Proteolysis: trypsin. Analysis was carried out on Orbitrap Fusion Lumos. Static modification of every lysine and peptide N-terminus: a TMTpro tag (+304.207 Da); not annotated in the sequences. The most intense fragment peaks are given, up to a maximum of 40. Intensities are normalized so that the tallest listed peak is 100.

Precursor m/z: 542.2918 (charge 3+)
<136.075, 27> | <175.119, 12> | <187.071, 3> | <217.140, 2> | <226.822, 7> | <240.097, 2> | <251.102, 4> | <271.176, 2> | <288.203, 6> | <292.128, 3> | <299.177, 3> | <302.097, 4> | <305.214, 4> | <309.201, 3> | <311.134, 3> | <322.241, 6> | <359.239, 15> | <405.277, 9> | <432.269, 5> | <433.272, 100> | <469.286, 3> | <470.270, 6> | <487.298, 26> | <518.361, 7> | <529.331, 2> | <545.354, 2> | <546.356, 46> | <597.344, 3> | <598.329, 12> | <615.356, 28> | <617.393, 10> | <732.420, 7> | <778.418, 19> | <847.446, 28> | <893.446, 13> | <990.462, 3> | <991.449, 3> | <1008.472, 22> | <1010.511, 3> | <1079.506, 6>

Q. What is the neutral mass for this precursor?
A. The neutral mass is 1623.854 Da, from (m/z − 1.00728) × 3.

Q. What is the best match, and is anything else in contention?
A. QIADDYQQALR
Confidence in the match: very strong, 99%

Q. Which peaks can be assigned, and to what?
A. 175.119 -> y1 +R, 288.203 -> y2 +L, 359.239 -> y3 +A, 487.298 -> y4 +Q, 615.356 -> y5 +Q, 778.418 -> y6 +Y, 893.446 -> y7 +D, 1008.472 -> y8 +D, 1079.506 -> y9 +A, 433.272 -> b1 +Q, 546.356 -> b2 +I, 617.393 -> b3 +A, 732.420 -> b4 +D, 847.446 -> b5 +D, 1010.511 -> b6 +Y, 271.176 -> y2-NH3, 469.286 -> y4-H2O, 470.270 -> y4-NH3, 598.329 -> y5-NH3, 990.462 -> y8-H2O, 991.449 -> y8-NH3, 529.331 -> b2-NH3, 405.277 -> a1, 518.361 -> a2, 187.071 -> internal AD, 292.128 -> internal YQ, 302.097 -> internal ADD, 136.075 -> imm. Y, 305.214 -> whole tag